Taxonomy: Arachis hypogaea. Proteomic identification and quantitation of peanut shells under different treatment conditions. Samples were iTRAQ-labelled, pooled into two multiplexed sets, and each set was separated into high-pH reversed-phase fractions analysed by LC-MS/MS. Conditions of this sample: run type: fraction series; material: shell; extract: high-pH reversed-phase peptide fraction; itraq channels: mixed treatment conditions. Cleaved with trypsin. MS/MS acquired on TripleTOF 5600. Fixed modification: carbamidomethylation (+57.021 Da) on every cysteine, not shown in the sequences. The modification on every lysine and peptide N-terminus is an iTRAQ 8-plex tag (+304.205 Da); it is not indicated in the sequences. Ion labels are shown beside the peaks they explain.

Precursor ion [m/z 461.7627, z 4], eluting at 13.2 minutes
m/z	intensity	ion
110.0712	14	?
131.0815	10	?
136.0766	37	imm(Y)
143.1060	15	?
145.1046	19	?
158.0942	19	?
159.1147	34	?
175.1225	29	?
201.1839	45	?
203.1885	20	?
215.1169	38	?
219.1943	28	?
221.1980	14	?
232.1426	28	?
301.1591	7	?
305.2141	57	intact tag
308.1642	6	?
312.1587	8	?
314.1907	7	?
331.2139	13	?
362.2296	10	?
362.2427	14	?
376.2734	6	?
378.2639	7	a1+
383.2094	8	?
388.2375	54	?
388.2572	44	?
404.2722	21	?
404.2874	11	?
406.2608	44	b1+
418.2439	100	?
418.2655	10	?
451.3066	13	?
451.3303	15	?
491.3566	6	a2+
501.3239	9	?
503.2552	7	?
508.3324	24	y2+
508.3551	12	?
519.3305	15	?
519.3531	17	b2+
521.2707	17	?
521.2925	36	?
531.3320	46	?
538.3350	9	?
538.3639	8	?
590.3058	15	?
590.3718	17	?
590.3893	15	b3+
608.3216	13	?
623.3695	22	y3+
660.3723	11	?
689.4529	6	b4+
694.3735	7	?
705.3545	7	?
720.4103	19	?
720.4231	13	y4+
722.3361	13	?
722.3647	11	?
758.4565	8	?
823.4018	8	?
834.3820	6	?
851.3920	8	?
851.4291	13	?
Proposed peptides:
- TLAVSANYPDGK, secure, 99%
Modified residues: only the fixed ones
Formula: C68[13C]14H134N20[15N]2O25
Precursor error: -4.5 ppm
Bond coverage: 7 of 11
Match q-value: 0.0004
From protein: Legume lectin domain-containing protein (Ahy_A09g041451, A0A445BCT0)
Species: Arachis hypogaea
Order taken from the database: S5-Y8, G11-K12
Probable second peptide in the scan: TDSNEISVGR [z=3] - 232.1426 (y2+), 418.2439 (y4+), 521.2925 (b2+), 608.3216 (b3+), 660.3723 (y6+), 722.3647 (b4+)